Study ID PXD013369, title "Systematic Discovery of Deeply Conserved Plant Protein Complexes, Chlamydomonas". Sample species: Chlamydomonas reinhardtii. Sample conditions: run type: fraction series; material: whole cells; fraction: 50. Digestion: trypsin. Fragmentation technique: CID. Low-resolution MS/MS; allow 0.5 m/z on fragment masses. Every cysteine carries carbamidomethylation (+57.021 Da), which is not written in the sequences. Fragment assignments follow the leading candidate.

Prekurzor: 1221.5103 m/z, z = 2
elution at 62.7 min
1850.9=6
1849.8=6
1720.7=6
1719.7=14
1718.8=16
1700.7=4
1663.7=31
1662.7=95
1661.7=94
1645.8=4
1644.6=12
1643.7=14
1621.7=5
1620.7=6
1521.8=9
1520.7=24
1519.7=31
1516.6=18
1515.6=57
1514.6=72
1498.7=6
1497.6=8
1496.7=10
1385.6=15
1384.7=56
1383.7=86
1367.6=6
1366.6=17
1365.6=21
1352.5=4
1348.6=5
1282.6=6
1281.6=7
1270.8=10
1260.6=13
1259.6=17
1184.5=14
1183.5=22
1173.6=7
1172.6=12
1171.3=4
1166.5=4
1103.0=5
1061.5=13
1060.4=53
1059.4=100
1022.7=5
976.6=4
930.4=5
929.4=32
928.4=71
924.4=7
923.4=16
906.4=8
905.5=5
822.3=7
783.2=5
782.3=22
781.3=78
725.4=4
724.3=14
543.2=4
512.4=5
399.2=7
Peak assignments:
ion	m/z
y3	399.2
y4	512.4
y6	724.3
y6 13C	725.4
y7	781.3
y7 13C	782.3
b8	822.3
b9-H2O	905.5
b9-NH3	906.4
b9	923.4
b9 13C	924.4
y8	928.4
y8 13C	929.4
y9	1059.4
y9 13C	1060.4
b11-NH3	1166.5
y10	1172.6
y10 13C	1173.6
b11	1183.5
b11 13C	1184.5
y11	1259.6
y11 13C	1260.6
b13-H2O	1365.6
b13-H2O 13C	1366.6
b13	1383.7
b13 13C	1384.7
b14-H2O	1496.7
b14	1514.6
b14 13C	1515.6
y13	1519.7
y13 13C	1520.7
y14	1620.7
y14 13C	1621.7
b15-H2O	1643.7
b15-H2O 13C	1644.6
b15	1661.7
b15 13C	1662.7
b16-H2O	1700.7
b16	1718.8
b16 13C	1719.7
y17	1849.8
y17 13C	1850.9
Candidate sequences:
#1 QMGEFGGDTPYSIMFGPDICGY | 99%
Modified residues: only the fixed ones; Monoisotopic mass: 2441.0014 Da; Intensity explained: 87%; Backbone bonds with an ion: 11 of 21; Taxon: Chlamydomonas reinhardtii; Measured neutral mass: 2441.006 Da; Specificity: one end was not made by the enzyme; Residues whose order the peaks leave open: Q1-F5, G6-D8, P10-Y11, P17-D18, C20-Y22